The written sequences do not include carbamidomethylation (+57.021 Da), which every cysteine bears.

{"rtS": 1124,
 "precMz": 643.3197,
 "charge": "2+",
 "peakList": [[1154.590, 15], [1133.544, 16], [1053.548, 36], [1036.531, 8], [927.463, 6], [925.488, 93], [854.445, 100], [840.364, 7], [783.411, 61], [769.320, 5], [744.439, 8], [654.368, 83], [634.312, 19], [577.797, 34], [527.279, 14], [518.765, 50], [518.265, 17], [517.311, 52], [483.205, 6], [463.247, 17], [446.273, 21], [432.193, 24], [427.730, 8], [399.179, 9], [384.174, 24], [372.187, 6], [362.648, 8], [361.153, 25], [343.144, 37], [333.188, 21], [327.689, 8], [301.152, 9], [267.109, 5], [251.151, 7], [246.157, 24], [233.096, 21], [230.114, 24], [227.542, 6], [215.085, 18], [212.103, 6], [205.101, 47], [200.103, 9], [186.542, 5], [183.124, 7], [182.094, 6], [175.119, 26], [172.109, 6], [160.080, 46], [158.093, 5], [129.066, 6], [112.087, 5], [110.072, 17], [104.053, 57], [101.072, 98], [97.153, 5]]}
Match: MTQAAEHALSAR
Posterior probability: 99%
PTMs: none | Elemental formula: C52H88N18O18S | Calculated monoisotopic mass: 1284.6245 Da | Matched intensity: 87% | Precursor neutral mass: 1284.625 Da
Assigned peaks: 101.072 immonium Q | 104.053 immonium M | 110.072 immonium H | 112.087 immonium R-NH3 | 158.093 y1-NH3 | 172.109 internal QA-CO | 175.119 y1 | 200.103 internal QA | 205.101 a2 | 212.103 internal TQ-H2O | 215.085 b2-H2O | 230.114 internal TQ | 233.096 b2 | 246.157 y2 | 267.109 internal EH | 301.152 internal TQA | 327.689 y6^2 | 333.188 y3 | 343.144 b3-H2O | 361.153 b3 | 372.187 internal TQAA | 427.730 y8^2 | 432.193 b4 | 446.273 y4 | 463.247 y9^2 | 517.311 y5 | 518.265 y10-H2O^2 | 518.765 y10-NH3^2 | 527.279 y10^2 | 577.797 y11^2 | 634.312 precursor-H2O^2 | 654.368 y6 | 769.320 b7 | 783.411 y7 | 840.364 b8 | 854.445 y8 | 925.488 y9 | 1036.531 y10-NH3 | 1053.548 y10 | 1154.590 y11

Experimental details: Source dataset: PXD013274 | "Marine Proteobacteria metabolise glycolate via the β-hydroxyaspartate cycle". The origin of the sample is Paracoccus denitrificans PD1222. Sample details: strain: PD1222; material: cells; time: mid-exponential phase; extract: SDS lysate, tryptic peptides (SP3). The digestion used trypsin. MS instrument: Q Exactive.